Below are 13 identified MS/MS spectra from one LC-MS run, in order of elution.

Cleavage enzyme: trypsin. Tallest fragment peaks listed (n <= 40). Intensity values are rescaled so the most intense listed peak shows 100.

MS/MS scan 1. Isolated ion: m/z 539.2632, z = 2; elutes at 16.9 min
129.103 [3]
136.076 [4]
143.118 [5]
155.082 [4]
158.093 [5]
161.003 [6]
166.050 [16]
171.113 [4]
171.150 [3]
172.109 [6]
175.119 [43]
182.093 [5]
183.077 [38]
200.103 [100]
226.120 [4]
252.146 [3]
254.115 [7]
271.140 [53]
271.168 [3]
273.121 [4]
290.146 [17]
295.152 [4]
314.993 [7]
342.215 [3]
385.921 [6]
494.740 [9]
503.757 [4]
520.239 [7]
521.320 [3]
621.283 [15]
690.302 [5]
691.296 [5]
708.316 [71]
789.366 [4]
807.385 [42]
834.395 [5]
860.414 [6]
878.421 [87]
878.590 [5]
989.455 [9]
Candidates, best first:
* AQAVSTTEDR | 99%
Molecular formula: C42H72N14O19
Calculated mass: 1076.5098 Da
Protein: Dynein heavy chain 2 (PTSG_03676, F2U697)
Taxon: Salpingoeca rosetta
Order not shown by the fragments: A1-Q2, T7-E8
Assigned peaks: 143.12 -> internal AV-CO, 158.09 -> y1-NH3, 171.11 -> internal AV, 172.11 -> a2, 175.12 -> y1, 182.09 -> b2-H2O, 183.08 -> b2-NH3, 200.10 -> b2, 254.12 -> b3-NH3, 271.14 -> b3, 273.12 -> y2-NH3, 290.15 -> y2, 494.74 -> y9-H2O^2, 520.24 -> y4, 621.28 -> y5, 690.30 -> y6-H2O, 691.30 -> y6-NH3, 708.32 -> y6, 807.39 -> y7, 860.41 -> y8-H2O, 878.42 -> y8, 989.46 -> y9-NH3

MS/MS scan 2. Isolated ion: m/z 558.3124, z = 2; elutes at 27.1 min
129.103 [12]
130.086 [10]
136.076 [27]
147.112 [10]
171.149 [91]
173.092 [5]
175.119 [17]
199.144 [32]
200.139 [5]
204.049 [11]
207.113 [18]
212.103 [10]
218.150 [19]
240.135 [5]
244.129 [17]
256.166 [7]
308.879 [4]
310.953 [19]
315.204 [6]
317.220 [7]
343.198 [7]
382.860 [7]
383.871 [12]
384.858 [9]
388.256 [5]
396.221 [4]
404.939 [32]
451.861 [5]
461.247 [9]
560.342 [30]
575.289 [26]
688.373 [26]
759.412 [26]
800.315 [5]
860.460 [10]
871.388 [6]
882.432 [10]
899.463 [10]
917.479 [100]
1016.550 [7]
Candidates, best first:
* VVGTALNSQAR | 99%
Molecular formula: C46H82N16O16
Calculated mass: 1114.6095 Da
Protein: Uncharacterized protein (PTSG_10028, F2UPA7)
Taxon: Salpingoeca rosetta
Order not shown by the fragments: S8-A10
Assigned peaks: 171.15 -> a2, 173.09 -> internal TA, 175.12 -> y1, 199.14 -> b2, 256.17 -> b3, 343.20 -> internal GTAL, 461.25 -> y4, 575.29 -> y5, 688.37 -> y6, 759.41 -> y7, 860.46 -> y8, 899.46 -> y9-H2O, 917.48 -> y9, 1016.55 -> y10

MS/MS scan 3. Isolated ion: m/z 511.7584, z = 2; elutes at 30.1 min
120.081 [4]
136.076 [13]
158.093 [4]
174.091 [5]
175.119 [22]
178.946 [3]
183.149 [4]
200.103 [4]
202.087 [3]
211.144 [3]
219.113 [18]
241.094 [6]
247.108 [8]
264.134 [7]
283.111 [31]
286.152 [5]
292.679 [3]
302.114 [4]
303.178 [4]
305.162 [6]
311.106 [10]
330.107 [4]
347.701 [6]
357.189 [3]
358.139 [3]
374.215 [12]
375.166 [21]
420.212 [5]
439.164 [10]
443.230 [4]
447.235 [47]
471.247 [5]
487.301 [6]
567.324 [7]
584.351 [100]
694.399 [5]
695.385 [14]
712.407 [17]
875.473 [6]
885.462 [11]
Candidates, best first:
* M[Oxidation]YQPLAQR | 99%
Molecular formula: C44H71N13O13S
Calculated mass: 1021.5015 Da
Protein: Dynein heavy chain, cytoplasmic (PTSG_05192, F2UAS2)
Taxon: Salpingoeca rosetta
Order not shown by the fragments: none
Assigned peaks: 136.08 -> imm(Y), 158.09 -> y1-NH3, 175.12 -> y1, 183.15 -> internal PL-CO, 200.10 -> internal AQ, 211.14 -> internal PL, 247.11 -> b2-CH4SO, 283.11 -> a2, 286.15 -> y2-NH3, 292.68 -> y5^2, 303.18 -> y2, 311.11 -> b2, 357.19 -> y3-NH3, 374.22 -> y3, 375.17 -> b3-CH4SO, 439.16 -> b3, 487.30 -> y4, 567.32 -> y5-NH3, 584.35 -> y5, 695.39 -> y6-NH3, 712.41 -> y6, 875.47 -> y7

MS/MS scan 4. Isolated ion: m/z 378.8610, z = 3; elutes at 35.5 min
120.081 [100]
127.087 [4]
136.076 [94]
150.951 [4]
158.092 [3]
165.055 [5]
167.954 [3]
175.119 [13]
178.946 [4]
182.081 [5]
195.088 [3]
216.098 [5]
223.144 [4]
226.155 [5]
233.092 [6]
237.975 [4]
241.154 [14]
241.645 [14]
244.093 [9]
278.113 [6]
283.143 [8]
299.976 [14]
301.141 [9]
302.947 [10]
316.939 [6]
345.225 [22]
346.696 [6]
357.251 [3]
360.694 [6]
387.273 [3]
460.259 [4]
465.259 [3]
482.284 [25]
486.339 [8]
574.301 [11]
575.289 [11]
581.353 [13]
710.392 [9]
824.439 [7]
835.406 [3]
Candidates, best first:
* FYNEVHGLR | 99%
Molecular formula: C52H75N15O14
Calculated mass: 1133.5618 Da
Protein: Dynein heavy chain, cytoplasmic (PTSG_05192, F2UAS2)
Taxon: Salpingoeca rosetta
Order not shown by the fragments: F1-Y2, G7-L8
Assigned peaks: 120.08 -> imm(F), 136.08 -> imm(Y), 158.09 -> y1-NH3, 175.12 -> y1, 195.09 -> internal HG, 216.10 -> internal NE-CO, 241.65 -> y4^2, 244.09 -> internal NE, 278.11 -> internal YN, 283.14 -> a2, 345.23 -> y3, 346.70 -> y6-H2O^2, 465.26 -> y4-NH3, 482.28 -> y4, 581.35 -> y5, 710.39 -> y6, 824.44 -> y7

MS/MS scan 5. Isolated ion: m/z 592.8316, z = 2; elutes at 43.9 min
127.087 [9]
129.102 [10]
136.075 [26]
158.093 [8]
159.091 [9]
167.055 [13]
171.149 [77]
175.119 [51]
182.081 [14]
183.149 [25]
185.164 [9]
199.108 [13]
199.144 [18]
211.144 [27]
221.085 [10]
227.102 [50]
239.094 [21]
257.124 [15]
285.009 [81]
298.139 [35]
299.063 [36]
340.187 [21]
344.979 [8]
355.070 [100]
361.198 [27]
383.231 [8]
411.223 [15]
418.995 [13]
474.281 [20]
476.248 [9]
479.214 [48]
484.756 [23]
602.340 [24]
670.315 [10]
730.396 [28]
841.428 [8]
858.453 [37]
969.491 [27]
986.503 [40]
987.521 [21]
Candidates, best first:
* VVQQQQLWR | 99%
Molecular formula: C53H85N17O14
Calculated mass: 1183.6462 Da
Protein: Uncharacterized protein (PTSG_10392, F2UR63)
Taxon: Salpingoeca rosetta
Order not shown by the fragments: none
Assigned peaks: 158.09 -> y1-NH3, 159.09 -> imm(W), 171.15 -> a2, 175.12 -> y1, 199.14 -> b2, 361.20 -> y2, 474.28 -> y3, 602.34 -> y4, 730.40 -> y5, 841.43 -> y6-NH3, 858.45 -> y6, 969.49 -> y7-NH3, 986.50 -> y7

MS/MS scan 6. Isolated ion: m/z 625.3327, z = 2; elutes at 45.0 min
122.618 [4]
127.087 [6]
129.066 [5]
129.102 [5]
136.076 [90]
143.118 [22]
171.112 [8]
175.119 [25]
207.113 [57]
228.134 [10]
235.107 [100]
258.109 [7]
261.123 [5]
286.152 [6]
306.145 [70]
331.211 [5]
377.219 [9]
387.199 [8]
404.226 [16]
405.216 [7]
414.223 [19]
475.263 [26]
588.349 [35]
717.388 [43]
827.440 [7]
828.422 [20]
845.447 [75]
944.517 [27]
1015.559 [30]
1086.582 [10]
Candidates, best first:
* YAAVQELATQR | 99%
Molecular formula: C54H88N16O18
Calculated mass: 1248.6463 Da
Protein: Spectrin (PTSG_09540, F2ULA6)
Taxon: Salpingoeca rosetta
Order not shown by the fragments: T9-Q10
Assigned peaks: 136.08 -> imm(Y), 143.12 -> internal AV-CO, 171.11 -> internal AV, 175.12 -> y1, 207.11 -> a2, 228.13 -> internal VQ, 235.11 -> b2, 258.11 -> internal QE, 286.15 -> y2-NH3, 306.15 -> b3, 377.22 -> a4, 387.20 -> b4-H2O, 404.23 -> y3, 405.22 -> b4, 414.22 -> y7-H2O^2, 475.26 -> y4, 588.35 -> y5, 717.39 -> y6, 827.44 -> y7-H2O, 828.42 -> b8-H2O, 845.45 -> y7, 944.52 -> y8, 1015.56 -> y9, 1086.58 -> y10

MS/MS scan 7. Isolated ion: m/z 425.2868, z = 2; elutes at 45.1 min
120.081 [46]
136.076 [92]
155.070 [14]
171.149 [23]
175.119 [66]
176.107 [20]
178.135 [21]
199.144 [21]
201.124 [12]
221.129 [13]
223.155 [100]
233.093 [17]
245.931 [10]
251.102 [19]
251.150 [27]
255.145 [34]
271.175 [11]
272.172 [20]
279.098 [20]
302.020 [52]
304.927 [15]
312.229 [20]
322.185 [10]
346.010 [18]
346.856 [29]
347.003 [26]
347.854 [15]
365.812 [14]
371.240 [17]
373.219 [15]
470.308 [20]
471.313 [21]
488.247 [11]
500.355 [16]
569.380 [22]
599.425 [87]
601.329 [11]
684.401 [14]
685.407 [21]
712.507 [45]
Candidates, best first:
* HIVVLLR | 95%
Molecular formula: C40H72N12O8
Calculated mass: 848.5596 Da
Protein: Outer dynein arm heavy chain beta (PTSG_09910, F2UNH5)
Taxon: Salpingoeca rosetta
Order not shown by the fragments: V4-L6
Assigned peaks: 175.12 -> y1, 223.16 -> a2, 251.15 -> b2, 271.18 -> y2-NH3, 312.23 -> internal IVV, 500.36 -> y4, 599.43 -> y5, 712.51 -> y6
Looks chimeric with: YDVVVPR [z=2] - 272.17 -> y2, 279.10 -> b2, 371.24 -> y3, 470.31 -> y4, 569.38 -> y5, 684.40 -> y6

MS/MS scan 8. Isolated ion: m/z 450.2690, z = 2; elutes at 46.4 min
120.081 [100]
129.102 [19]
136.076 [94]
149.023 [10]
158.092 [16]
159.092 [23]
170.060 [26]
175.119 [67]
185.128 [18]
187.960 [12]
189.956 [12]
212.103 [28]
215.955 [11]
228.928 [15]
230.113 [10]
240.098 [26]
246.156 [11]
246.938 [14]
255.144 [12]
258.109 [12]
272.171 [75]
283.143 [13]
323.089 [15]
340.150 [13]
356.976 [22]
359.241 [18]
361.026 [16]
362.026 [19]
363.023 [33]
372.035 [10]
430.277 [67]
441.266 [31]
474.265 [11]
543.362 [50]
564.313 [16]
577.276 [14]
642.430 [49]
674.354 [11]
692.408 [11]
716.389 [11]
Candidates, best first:
* QEVLALAR | 99%
Molecular formula: C39H70N12O12
Calculated mass: 898.5236 Da
Protein: Uncharacterized protein (PTSG_09967, F2UNP0)
Taxon: Salpingoeca rosetta
Order not shown by the fragments: Q1-E2
Assigned peaks: 158.09 -> y1-NH3, 175.12 -> y1, 230.11 -> a2, 240.10 -> b2-H2O, 246.16 -> y2, 258.11 -> b2, 340.15 -> b3-NH3, 359.24 -> y3, 430.28 -> y4, 441.27 -> p-H2O^2, 543.36 -> y5, 642.43 -> y6

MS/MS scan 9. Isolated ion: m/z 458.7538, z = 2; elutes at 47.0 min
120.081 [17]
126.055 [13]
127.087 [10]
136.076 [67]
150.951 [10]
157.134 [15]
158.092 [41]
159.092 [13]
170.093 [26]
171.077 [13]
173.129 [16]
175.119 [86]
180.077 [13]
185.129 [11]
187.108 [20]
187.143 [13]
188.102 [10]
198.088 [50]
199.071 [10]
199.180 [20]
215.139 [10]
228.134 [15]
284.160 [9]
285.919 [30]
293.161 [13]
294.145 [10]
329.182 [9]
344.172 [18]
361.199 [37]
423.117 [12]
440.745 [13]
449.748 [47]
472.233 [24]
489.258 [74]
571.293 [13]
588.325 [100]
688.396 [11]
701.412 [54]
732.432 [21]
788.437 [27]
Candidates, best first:
* QSIVQWR | 99%
Molecular formula: C41H65N13O11
Calculated mass: 915.4926 Da
Protein: Proteasome activator complex subunit 4 C-terminal domain-containing protein (PTSG_08916, F2UL26)
Taxon: Salpingoeca rosetta
Order not shown by the fragments: none
Assigned peaks: 158.09 -> y1-NH3, 159.09 -> imm(W), 175.12 -> y1, 188.10 -> a2, 198.09 -> b2-H2O, 199.07 -> b2-NH3, 228.13 -> internal VQ, 329.18 -> b3, 344.17 -> y2-NH3, 361.20 -> y2, 449.75 -> p-H2O^2, 472.23 -> y3-NH3, 489.26 -> y3, 571.29 -> y4-NH3, 588.33 -> y4, 701.41 -> y5, 788.44 -> y6

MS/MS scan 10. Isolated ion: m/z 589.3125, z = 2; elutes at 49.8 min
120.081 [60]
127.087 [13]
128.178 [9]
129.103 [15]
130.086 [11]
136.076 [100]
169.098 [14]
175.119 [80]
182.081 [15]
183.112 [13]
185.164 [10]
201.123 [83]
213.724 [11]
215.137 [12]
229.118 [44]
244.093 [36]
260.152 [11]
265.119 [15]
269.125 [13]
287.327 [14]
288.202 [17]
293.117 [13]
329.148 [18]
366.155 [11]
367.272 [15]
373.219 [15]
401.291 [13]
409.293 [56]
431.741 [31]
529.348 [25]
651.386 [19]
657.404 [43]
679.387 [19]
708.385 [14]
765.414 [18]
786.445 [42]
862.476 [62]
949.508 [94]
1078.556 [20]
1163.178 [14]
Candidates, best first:
* VEYEQQLLR | 99%
Molecular formula: C52H84N14O17
Calculated mass: 1176.6139 Da
Protein: Cilia- and flagella-associated protein 44 (PTSG_02254, F2U1N3)
Taxon: Salpingoeca rosetta
Order not shown by the fragments: none
Assigned peaks: 136.08 -> imm(Y), 175.12 -> y1, 201.12 -> a2, 229.12 -> b2, 288.20 -> y2, 401.29 -> y3, 529.35 -> y4, 657.40 -> y5, 786.45 -> y6, 949.51 -> y7, 1078.56 -> y8

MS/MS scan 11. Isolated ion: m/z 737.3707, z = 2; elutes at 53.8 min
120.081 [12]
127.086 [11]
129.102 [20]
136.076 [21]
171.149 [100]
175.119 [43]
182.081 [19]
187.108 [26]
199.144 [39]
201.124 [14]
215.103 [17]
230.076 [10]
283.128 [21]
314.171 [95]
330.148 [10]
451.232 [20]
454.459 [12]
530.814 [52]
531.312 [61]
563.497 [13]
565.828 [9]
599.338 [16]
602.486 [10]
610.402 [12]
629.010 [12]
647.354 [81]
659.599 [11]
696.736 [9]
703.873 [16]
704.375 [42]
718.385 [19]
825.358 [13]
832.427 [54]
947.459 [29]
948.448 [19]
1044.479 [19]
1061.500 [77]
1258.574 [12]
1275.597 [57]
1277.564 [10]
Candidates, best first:
* VVDVNDNAPVFER | 99%
Molecular formula: C64H100N18O22
Calculated mass: 1472.7260 Da
Protein: protein-tyrosine-phosphatase (PTSG_11235, F2USU1)
Taxon: Salpingoeca rosetta
Order not shown by the fragments: P9-V10, F11-E12
Assigned peaks: 120.08 -> imm(F), 171.15 -> a2, 175.12 -> y1, 187.11 -> internal VD-CO, 199.14 -> b2, 215.10 -> internal VD, 230.08 -> internal ND, 314.17 -> b3, 451.23 -> y3, 647.35 -> y5, 718.39 -> y6, 832.43 -> y7, 947.46 -> y8, 1044.48 -> y9-NH3, 1061.50 -> y9, 1258.57 -> y11-NH3, 1275.60 -> y11

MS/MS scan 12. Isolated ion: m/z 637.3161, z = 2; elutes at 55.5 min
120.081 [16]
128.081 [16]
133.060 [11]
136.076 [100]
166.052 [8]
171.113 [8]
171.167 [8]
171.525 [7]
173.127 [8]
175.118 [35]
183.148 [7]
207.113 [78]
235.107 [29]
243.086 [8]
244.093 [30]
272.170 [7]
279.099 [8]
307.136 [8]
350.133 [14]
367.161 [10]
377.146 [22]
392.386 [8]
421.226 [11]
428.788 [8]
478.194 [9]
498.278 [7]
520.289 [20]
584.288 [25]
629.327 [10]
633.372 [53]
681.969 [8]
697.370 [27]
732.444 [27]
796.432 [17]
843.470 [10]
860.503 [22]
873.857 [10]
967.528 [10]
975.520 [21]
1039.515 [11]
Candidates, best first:
* AYDQVLYM[Oxidation]VR | 99%
Molecular formula: C57H88N14O17S
Calculated mass: 1272.6173 Da
Protein: Coatomer subunit alpha (PTSG_00437, F2TWH1)
Taxon: Salpingoeca rosetta
Order not shown by the fragments: A1-Y2, M8-V9
Assigned peaks: 136.08 -> imm(Y), 175.12 -> y1, 207.11 -> a2, 235.11 -> b2, 244.09 -> internal DQ, 279.10 -> internal YD, 350.13 -> b3, 421.23 -> y3, 478.19 -> b4, 520.29 -> y4-CH4SO, 584.29 -> y4, 633.37 -> y5-CH4SO, 697.37 -> y5, 732.44 -> y6-CH4SO, 796.43 -> y6, 860.50 -> y7-CH4SO, 975.52 -> y8-CH4SO, 1039.52 -> y8

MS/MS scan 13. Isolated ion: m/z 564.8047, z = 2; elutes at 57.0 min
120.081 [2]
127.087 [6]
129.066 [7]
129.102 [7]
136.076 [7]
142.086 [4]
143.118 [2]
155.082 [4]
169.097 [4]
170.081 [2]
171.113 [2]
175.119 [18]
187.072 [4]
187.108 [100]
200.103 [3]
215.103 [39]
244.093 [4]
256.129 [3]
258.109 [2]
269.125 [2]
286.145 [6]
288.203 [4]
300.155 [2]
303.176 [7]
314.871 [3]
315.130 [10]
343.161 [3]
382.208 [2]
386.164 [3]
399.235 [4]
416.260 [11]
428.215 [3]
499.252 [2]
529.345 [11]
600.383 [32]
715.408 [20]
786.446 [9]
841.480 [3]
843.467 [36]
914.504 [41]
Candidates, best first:
* DVAGADALLQR | 99%
Molecular formula: C47H81N15O17
Calculated mass: 1127.5935 Da
Protein: Spectrin (PTSG_09540, F2ULA6)
Taxon: Salpingoeca rosetta
Order not shown by the fragments: D1-V2
Assigned peaks: 129.07 -> internal AG, 143.12 -> internal VA-CO, 171.11 -> internal VA, 175.12 -> y1, 187.07 -> internal AD, 187.11 -> a2, 200.10 -> internal AGA, 215.10 -> b2, 244.09 -> internal GAD, 258.11 -> internal ADA, 300.16 -> internal DAL, 303.18 -> y2, 315.13 -> internal AGAD, 343.16 -> b4, 399.24 -> y3-NH3, 416.26 -> y3, 529.35 -> y4, 600.38 -> y5, 715.41 -> y6, 786.45 -> y7, 843.47 -> y8, 914.50 -> y9